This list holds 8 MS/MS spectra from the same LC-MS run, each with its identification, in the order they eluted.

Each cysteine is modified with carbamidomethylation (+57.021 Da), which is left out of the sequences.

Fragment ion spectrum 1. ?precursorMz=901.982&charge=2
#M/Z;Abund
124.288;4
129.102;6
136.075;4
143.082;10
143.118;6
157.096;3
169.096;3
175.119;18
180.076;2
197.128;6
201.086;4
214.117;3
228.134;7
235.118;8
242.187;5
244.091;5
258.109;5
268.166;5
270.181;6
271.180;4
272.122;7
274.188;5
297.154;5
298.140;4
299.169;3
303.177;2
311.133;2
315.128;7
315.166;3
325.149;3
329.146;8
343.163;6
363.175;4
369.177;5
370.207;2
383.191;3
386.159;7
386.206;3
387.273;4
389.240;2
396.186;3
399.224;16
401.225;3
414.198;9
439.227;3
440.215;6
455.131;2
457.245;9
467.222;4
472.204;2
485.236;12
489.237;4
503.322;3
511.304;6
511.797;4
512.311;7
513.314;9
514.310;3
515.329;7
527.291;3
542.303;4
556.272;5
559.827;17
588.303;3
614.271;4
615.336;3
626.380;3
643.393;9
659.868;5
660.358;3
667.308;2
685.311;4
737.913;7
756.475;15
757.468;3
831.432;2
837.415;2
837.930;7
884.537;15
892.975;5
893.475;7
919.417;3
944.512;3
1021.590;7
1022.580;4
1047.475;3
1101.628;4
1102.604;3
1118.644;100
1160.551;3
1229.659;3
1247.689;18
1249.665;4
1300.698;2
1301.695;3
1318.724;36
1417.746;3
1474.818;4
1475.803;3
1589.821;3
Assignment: AAADGVAEPHQLQQLVR
Assignment confidence: very high
Calculated monoisotopic mass: 1801.9435 Da
Matched intensity: 66%
Fragment matches: 129.102 internal GV-CO | 143.082 b2 | 157.096 internal GV | 175.119 y1 | 201.086 internal AE | 214.117 b3 | 228.134 internal GVA | 235.118 internal PH | 244.091 internal ADG | 258.109 internal AAD | 272.122 internal DGV | 274.188 y2 | 298.140 internal AEP | 311.133 b4-H2O | 315.128 internal AADG | 329.146 b4 | 343.163 internal ADGV | 363.175 internal PHQ | 370.207 internal QLQ | 387.273 y3 | 467.222 b6-H2O | 485.236 b6 | 511.304 y8(2+) | 515.329 y4 | 556.272 b7 | 559.827 y9(2+) | 615.336 y10-H2O(2+) | 643.393 y5 | 659.868 y11(2+) | 667.308 b8-H2O | 685.311 b8 | 737.913 y13(2+) | 756.475 y6 | 884.537 y7 | 892.975 prec-H2O(2+) | 893.475 prec-NH3(2+) | 919.417 b10 | 1021.590 y8 | 1047.475 b11 | 1101.628 y9-NH3 | 1118.644 y9 | 1229.659 y10-H2O | 1247.689 y10 | 1300.698 y11-H2O | 1301.695 y11-NH3 | 1318.724 y11 | 1474.818 y13 | 1589.821 y14

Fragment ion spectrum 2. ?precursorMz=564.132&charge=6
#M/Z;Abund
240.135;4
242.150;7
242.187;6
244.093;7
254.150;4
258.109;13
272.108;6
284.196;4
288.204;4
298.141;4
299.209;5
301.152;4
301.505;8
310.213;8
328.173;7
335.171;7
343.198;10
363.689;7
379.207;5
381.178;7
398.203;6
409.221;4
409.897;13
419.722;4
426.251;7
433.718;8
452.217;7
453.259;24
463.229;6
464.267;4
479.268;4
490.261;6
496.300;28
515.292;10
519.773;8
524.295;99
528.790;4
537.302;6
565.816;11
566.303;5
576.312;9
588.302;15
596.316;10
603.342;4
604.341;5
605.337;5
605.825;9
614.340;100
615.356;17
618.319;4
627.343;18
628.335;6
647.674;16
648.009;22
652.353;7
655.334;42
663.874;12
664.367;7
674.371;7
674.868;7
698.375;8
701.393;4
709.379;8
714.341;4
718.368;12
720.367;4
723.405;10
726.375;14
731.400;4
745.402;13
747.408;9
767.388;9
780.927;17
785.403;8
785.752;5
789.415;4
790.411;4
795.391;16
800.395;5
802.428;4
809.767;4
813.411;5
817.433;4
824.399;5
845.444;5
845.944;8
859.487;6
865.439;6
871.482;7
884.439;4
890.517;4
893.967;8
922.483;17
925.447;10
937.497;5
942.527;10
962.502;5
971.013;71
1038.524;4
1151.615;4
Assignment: RAPAGAMASAAADLGKPGPEAYVPGHGRPSLPGPR
Assignment confidence: very high
Calculated monoisotopic mass: 3378.7368 Da
Matched intensity: 70%
Fragment matches: 240.135 internal APA | 254.150 internal VPG | 258.109 internal AAD | 298.141 internal PEA | 299.209 internal LGK | 301.152 internal ASAA | 328.173 b7(2+) | 363.689 b8(2+) | 379.207 b4-NH3 | 381.178 internal PGPE | 398.203 b9-H2O(2+) | 409.221 y4-NH3 | 409.897 y12(3+) | 426.251 y4 | 433.718 b10-H2O(2+) | 452.217 internal PGPEA | 453.259 b5 | 496.300 a6 | 524.295 b6 | 528.790 y10-NH3(2+) | 537.302 y10(2+) | 565.816 y11(2+) | 596.316 y17(3+) | 605.337 y12-H2O(2+) | 605.825 y12-NH3(2+) | 614.340 y12(2+) | 627.343 a7 | 647.674 y19(3+) | 648.009 y19(3+) M+1 | 655.334 b7 | 663.874 y13(2+) | 698.375 a8 | 709.379 y21(3+) | 718.368 b23(3+) | 720.367 b16(2+) | 723.405 y7 | 726.375 b8 | 745.402 y14(2+) | 780.927 y15(2+) | 785.403 y23(3+) | 795.391 b9-H2O | 813.411 b9 | 845.444 y16(2+) | 845.944 b19(2+) | 884.439 b10 | 893.967 y17(2+) | 922.483 y18(2+) | 962.502 y19-NH3(2+) | 971.013 y19(2+)

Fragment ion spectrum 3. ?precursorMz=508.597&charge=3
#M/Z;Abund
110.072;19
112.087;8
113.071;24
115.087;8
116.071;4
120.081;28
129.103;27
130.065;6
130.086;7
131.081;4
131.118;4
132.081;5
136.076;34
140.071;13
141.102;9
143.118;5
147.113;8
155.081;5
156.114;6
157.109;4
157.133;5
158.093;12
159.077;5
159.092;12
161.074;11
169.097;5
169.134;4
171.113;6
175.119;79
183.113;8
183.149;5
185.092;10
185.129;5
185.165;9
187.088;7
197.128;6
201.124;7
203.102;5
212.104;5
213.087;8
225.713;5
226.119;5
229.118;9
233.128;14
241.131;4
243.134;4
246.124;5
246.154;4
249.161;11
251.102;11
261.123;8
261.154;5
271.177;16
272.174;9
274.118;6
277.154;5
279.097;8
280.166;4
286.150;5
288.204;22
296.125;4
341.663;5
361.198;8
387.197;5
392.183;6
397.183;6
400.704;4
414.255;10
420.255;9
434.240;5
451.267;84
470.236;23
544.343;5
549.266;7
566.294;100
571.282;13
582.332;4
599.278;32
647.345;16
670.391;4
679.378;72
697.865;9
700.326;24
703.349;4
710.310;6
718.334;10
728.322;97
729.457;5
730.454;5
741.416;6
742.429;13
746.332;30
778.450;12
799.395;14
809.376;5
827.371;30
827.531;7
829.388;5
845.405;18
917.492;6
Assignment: ETTREEVLDYLR
Assignment confidence: very high
Calculated monoisotopic mass: 1522.7627 Da
Matched intensity: 58%
Fragment matches: 112.087 Imm-R-NH3 | 136.076 Imm-Y | 157.109 y1-H2O | 158.093 y1-NH3 | 175.119 y1 | 201.124 internal EV-CO | 203.102 a2 | 213.087 b2-H2O | 229.118 internal EV | 249.161 internal YL-CO | 251.102 internal DY-CO | 271.177 y2-NH3 | 277.154 internal YL | 279.097 internal DY | 286.150 internal RE | 288.204 y2 | 387.197 internal TRE | 392.183 internal LDY | 434.240 y3-NH3 | 451.267 y3 | 470.236 b4-H2O | 549.266 y4-NH3 | 566.294 y4 | 599.278 b5-H2O | 647.345 y10(2+) | 679.378 y5 | 697.865 y11(2+) | 718.334 a6 | 728.322 b6-H2O | 746.332 b6 | 778.450 y6 | 845.405 b7

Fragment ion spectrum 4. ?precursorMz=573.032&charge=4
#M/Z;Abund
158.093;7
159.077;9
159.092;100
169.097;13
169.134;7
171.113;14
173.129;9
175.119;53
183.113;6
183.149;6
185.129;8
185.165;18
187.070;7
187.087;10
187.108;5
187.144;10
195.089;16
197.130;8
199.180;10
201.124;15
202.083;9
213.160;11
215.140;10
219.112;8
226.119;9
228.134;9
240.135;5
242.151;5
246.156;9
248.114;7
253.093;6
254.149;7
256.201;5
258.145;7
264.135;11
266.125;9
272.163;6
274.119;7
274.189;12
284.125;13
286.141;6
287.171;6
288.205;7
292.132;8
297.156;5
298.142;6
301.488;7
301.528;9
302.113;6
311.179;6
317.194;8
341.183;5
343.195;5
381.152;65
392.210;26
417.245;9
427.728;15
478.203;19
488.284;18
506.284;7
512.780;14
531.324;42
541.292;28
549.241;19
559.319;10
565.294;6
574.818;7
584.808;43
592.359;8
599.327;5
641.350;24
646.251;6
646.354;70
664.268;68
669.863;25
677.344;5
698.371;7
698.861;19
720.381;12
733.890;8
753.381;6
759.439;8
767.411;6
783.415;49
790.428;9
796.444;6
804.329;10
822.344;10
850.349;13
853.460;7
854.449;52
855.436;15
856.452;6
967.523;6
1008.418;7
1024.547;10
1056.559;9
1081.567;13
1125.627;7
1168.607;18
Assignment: HGADPADWTGLSGGLAHDTLAAR
Assignment confidence: very high
Calculated monoisotopic mass: 2288.0934 Da
Matched intensity: 72%
Fragment matches: 158.093 y1-NH3 | 159.077 internal TG | 159.092 Imm-W | 169.097 internal PA | 171.113 internal GL | 173.129 internal LS-CO | 175.119 y1 | 183.113 internal LS-H2O | 185.129 internal LA | 187.070 internal AD | 187.144 internal TL-CO | 195.089 b2 | 197.130 internal TL-H2O | 201.124 internal LS | 202.083 internal SGG | 215.140 internal TL | 228.134 internal GGL | 240.135 internal GLS-H2O | 242.151 internal GLA | 246.156 y2 | 248.114 b3-H2O | 253.093 internal HD | 254.149 internal TGL-H2O | 258.145 internal GLS | 266.125 b3 | 272.163 internal TGL | 274.119 internal DW-CO | 284.125 internal ADP | 302.113 internal DW | 317.194 y3 | 381.152 b4 | 392.210 y7(2+) | 427.728 y8(2+) | 478.203 b5 | 512.780 y10(2+) | 531.324 y5 | 541.292 y11(2+) | 549.241 b6 | 584.808 y12(2+) | 641.350 y13(2+) | 646.354 y6 | 664.268 b7 | 669.863 y14(2+) | 720.381 y15(2+) | 783.415 y7 | 850.349 b8 | 854.449 y8 | 1008.418 b10 | 1024.547 y10 | 1081.567 y11 | 1168.607 y12

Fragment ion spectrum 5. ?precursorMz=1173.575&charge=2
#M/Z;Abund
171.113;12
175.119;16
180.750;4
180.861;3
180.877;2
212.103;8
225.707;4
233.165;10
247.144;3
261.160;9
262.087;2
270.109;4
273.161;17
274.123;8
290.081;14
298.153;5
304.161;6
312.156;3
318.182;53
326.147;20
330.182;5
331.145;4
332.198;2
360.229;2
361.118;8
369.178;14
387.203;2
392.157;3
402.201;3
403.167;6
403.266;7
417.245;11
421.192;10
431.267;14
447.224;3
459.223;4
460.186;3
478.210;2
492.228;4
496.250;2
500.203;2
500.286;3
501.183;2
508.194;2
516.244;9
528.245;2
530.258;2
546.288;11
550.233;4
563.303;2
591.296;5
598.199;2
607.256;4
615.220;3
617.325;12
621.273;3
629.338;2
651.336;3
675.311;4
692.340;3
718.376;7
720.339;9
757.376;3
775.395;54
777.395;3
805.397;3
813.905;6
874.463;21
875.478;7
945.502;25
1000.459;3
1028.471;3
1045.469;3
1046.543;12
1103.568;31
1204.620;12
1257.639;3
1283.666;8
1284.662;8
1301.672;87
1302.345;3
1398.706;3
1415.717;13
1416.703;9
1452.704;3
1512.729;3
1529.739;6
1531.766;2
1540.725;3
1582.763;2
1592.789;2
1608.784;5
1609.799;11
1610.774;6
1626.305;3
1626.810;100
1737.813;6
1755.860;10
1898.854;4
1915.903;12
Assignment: AVFLCEPNNPTGTAVGTAELER
Assignment confidence: very high
Calculated monoisotopic mass: 2345.1322 Da
Matched intensity: 75%
Fragment matches: 171.113 b2 | 175.119 y1 | 212.103 internal PN | 233.165 internal FL-CO | 247.144 internal VF | 261.160 internal FL | 262.087 internal CE-CO | 274.123 internal LC | 290.081 internal CE | 304.161 y2 | 318.182 b3 | 326.147 internal PNN | 360.229 internal VFL | 403.167 internal LCE | 417.245 y3 | 421.192 internal FLC | 431.267 b4 | 546.288 y4 | 550.233 internal FLCE | 563.303 a5 | 591.296 b5 | 617.325 y5 | 651.336 y13(2+) | 692.340 a6 | 718.376 y6 | 720.339 b6 | 775.395 y7 | 805.397 y16-NH3(2+) | 813.905 y16(2+) | 874.463 y8 | 945.502 y9 | 1045.469 b9 | 1046.543 y10 | 1103.568 y11 | 1204.620 y12 | 1283.666 y13-H2O | 1284.662 y13-H2O M+1 | 1301.672 y13 | 1415.717 y14 | 1512.729 y15-NH3 | 1608.784 y16-H2O | 1609.799 y16-NH3 | 1610.774 b16-H2O | 1626.810 y16 | 1755.860 y17 | 1898.854 y18-NH3

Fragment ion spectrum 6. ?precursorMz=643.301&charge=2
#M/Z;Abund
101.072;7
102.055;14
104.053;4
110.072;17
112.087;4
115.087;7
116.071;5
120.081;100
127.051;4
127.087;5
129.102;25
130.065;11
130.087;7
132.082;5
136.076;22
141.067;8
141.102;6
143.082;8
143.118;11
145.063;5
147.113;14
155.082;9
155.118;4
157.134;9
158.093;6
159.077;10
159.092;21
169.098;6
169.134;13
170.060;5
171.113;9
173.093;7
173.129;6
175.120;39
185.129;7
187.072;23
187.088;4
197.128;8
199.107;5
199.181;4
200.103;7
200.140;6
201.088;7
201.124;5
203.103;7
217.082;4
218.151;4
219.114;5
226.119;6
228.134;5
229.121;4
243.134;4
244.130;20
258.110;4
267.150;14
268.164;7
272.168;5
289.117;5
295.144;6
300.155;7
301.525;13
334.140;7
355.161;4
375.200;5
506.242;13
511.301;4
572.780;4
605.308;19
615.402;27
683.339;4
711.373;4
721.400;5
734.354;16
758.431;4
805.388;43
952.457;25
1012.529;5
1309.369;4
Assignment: GEFFAEVMAER
Assignment confidence: very high
Calculated monoisotopic mass: 1284.5809 Da
Matched intensity: 41%
Fragment matches: 102.055 Imm-E | 104.053 Imm-M | 112.087 Imm-R-NH3 | 120.081 Imm-F | 158.093 y1-NH3 | 159.077 a2 | 175.120 y1 | 187.072 b2 | 300.155 internal AEV | 334.140 b3 | 375.200 y3 | 506.242 y4 | 605.308 y5 | 734.354 y6 | 805.388 y7 | 952.457 y8

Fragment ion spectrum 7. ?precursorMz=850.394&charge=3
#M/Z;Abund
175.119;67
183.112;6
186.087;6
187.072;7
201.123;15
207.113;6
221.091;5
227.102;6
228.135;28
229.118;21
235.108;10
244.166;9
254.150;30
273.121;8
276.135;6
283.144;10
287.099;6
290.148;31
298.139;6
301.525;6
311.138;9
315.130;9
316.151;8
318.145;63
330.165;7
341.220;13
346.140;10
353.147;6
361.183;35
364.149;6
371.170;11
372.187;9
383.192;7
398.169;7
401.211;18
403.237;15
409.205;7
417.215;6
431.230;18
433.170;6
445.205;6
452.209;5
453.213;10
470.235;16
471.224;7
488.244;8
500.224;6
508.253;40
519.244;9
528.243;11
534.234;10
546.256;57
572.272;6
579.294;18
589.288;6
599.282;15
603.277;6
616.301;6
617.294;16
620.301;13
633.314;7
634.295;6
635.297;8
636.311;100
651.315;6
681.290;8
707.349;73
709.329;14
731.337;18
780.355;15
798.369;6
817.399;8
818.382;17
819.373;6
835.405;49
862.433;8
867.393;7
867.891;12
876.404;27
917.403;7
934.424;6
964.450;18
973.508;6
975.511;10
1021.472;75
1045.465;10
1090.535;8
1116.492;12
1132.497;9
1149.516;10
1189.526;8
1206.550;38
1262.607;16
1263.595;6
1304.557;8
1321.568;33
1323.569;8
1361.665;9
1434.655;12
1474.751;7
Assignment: ATVESFYPGYLDGQGEQAGAFADR
Assignment confidence: very high
Calculated monoisotopic mass: 2548.1506 Da
Matched intensity: 72%
Fragment matches: 175.119 y1 | 183.112 internal TV-H2O | 186.087 internal GQ | 187.072 internal GE | 201.123 internal TV | 207.113 internal SF-CO | 221.091 internal GY | 229.118 internal VE | 235.108 internal SF | 244.166 a3 | 254.150 b3-H2O | 273.121 y2-NH3 | 276.135 internal GAF | 283.144 internal FY-CO | 290.148 y2 | 298.139 internal VES-H2O | 311.138 internal FY | 315.130 internal QGE | 316.151 internal VES | 318.145 internal YPG | 330.165 internal TVE | 346.140 internal ESF-H2O | 361.183 y3 | 364.149 internal ESF | 383.192 b4-H2O | 398.169 internal SFY | 409.205 y8-H2O(2+) | 431.230 internal PGYL | 508.253 y4 | 546.256 internal PGYLD | 579.294 y5 | 603.277 internal PGYLDG | 617.294 b6-H2O | 636.311 y6 | 707.349 y7 | 709.329 y14-NH3(2+) | 780.355 b7-H2O | 798.369 b7 | 817.399 y8-H2O | 818.382 y8-NH3 | 819.373 y16-NH3(2+) | 835.405 y8 | 867.393 y17-H2O(2+) | 867.891 y17-NH3(2+) | 876.404 y17(2+) | 934.424 b9-H2O | 964.450 y9 | 1021.472 y10 | 1132.497 y11-NH3 | 1189.526 y12-NH3 | 1206.550 y12 | 1304.557 y13-NH3 | 1321.568 y13 | 1434.655 y14

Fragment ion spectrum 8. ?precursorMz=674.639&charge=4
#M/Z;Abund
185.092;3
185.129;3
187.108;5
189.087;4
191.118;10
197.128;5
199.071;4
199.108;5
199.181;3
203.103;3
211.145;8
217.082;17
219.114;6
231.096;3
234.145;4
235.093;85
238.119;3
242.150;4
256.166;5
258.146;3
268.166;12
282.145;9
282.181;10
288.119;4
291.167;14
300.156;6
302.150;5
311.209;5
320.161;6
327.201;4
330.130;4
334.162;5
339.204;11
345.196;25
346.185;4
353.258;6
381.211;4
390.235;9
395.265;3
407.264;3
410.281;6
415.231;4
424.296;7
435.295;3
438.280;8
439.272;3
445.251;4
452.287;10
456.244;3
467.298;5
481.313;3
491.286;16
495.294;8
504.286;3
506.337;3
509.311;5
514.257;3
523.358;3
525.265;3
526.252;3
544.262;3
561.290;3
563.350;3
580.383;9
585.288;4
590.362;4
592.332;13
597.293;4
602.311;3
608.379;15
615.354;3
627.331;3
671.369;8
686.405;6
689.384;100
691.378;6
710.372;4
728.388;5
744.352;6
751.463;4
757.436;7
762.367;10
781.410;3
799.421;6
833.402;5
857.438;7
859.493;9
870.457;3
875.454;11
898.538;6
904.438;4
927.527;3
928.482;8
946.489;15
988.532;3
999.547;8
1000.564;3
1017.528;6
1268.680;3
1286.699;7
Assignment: LGPLAGVPLALKDIFTTEGIPTTVGSK
Assignment confidence: high
Calculated monoisotopic mass: 2694.5208 Da
Matched intensity: 42%
Fragment matches: 187.108 y4-NH3(2+) | 234.145 y2 | 242.150 internal LAG | 258.146 internal TVG | 268.166 b3 | 282.145 internal EGI-H2O | 282.181 internal PLA | 288.119 internal TEG | 291.167 y3 | 300.156 internal EGI | 339.204 internal GPLA | 345.196 y7(2+) | 390.235 y4 | 395.265 internal PLAL | 452.287 b5 | 456.244 internal PTTVG | 481.313 a6 | 491.286 y5 | 509.311 b6 | 523.358 internal PLALK | 580.383 a7 | 590.362 b7-H2O | 592.332 y6 | 608.379 b7 | 671.369 y7-H2O | 689.384 y7 | 859.493 y9 | 988.532 y10

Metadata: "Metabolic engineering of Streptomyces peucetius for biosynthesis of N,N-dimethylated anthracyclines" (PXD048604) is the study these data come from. This sample is of Streptomyces peucetius subsp. caesius origin. The proteins had been digested by trypsin. Fragmentation: HCD; instrument: Q Exactive HF.